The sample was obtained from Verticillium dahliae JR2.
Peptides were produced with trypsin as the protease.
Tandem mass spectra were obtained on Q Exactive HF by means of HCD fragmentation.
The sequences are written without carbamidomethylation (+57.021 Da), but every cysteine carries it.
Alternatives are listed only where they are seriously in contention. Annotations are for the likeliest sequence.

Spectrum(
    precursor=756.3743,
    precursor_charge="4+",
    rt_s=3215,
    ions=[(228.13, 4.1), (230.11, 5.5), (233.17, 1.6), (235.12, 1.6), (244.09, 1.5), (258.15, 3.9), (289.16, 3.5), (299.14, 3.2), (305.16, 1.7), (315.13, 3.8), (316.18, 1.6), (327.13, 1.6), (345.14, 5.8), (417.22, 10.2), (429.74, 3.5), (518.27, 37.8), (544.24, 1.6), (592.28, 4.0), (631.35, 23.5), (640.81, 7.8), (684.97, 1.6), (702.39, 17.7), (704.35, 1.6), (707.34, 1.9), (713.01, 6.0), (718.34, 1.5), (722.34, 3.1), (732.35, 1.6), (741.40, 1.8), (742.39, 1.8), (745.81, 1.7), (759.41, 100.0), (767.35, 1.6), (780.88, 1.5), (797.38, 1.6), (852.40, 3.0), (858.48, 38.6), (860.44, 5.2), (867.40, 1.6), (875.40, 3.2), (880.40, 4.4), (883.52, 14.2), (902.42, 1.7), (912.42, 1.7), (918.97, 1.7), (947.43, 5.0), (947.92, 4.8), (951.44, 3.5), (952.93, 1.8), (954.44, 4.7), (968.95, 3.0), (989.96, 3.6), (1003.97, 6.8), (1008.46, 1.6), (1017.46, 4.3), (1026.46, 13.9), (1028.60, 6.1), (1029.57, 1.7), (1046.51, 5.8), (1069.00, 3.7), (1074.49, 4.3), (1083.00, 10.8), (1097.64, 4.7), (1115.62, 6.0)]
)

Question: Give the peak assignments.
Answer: 289.16 (y2 +NR), 417.22 (y3 +Q), 518.27 (y4 +T), 631.35 (y5 +L), 316.18 (y5^2), 702.39 (y6 +A), 759.41 (y7 +G), 858.48 (y8 +V), 429.74 (y8^2), 1028.60 (y10 +GI), 1115.62 (y11 +S), 230.11 (b3 +SAA), 345.14 (b4 +D), 544.24 (b6 +QA), 880.40 (b9 +AQH), 951.44 (b10 +A), 1008.46 (b11 +G), 954.44 (b19^2), 1026.46 (b21^2 +SG), 1083.00 (b22^2 +I), 722.34 (b22^3), 741.40 (y7-H2O), 742.39 (y7-NH3), 327.13 (b4-H2O), 1017.46 (b21-H2O^2), 1074.49 (b22-NH3^2), 852.40 (a9), 228.13 (int. VGA), 244.09 (int. DQ), 258.15 (int. SGI), 315.13 (int. ADQ)

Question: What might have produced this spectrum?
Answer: SAADQAAQHAGSHGDKDLFSGIVGALTQNR, probability 99%

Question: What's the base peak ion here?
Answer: m/z 759.41 is identified as y7, representing the last 7 residues (GALTQNR), charge 1+.

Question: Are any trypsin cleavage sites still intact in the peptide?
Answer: missed=1; after K16.

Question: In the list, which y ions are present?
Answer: y2, y3, y4, y5, y6, y7, y8, y10 and y11.